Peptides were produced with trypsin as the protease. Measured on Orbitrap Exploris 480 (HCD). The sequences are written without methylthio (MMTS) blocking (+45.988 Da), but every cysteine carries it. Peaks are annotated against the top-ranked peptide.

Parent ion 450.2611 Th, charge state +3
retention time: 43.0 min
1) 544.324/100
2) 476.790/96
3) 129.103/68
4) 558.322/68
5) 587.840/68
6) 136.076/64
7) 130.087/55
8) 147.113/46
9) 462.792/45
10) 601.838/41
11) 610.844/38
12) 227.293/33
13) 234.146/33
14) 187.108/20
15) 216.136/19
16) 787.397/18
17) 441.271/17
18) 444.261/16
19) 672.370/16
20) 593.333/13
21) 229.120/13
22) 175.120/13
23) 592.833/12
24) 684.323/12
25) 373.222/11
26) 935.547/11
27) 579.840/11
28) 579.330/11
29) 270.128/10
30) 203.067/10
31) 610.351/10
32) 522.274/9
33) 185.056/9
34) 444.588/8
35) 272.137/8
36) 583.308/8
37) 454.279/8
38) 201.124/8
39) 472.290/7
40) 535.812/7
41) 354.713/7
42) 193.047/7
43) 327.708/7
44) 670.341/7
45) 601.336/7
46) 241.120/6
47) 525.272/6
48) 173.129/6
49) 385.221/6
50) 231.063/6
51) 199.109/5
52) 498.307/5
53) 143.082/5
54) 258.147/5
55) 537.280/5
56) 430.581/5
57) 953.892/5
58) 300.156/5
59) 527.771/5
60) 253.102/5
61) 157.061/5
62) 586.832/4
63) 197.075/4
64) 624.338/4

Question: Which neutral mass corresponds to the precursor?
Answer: Evaluating 3 × (m/z − 1.00728) gives 1347.761 Da.

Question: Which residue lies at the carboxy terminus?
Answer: K (lysine).

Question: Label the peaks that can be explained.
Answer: 147.11 y1 +K | 234.15 y2 +S | 199.11 y3++ +Y | 525.27 y5 +GA | 624.34 y6 +V | 272.14 b2 +RD | 385.22 b3 +I | 498.31 b4 +I | 327.71 b5++ +R | 441.27 b8++ +AVG | 476.79 b9++ +A | 558.32 b10++ +Y | 601.84 b11++ +S | 129.10 y1-H2O | 130.09 y1-NH3 | 216.14 y2-H2O | 587.84 y11-H2O++ | 354.71 b6-NH3++ | 935.55 b9-NH3 | 592.83 b11-H2O++ | 444.26 precursor-H2O+++ | 444.59 precursor-NH3+++ | 201.12 internal DI-CO | 229.12 internal DI | 136.08 imm Y | 593.33 b11-H2O++ iso1

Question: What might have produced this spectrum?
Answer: RDIIRAVGAYSK, near certain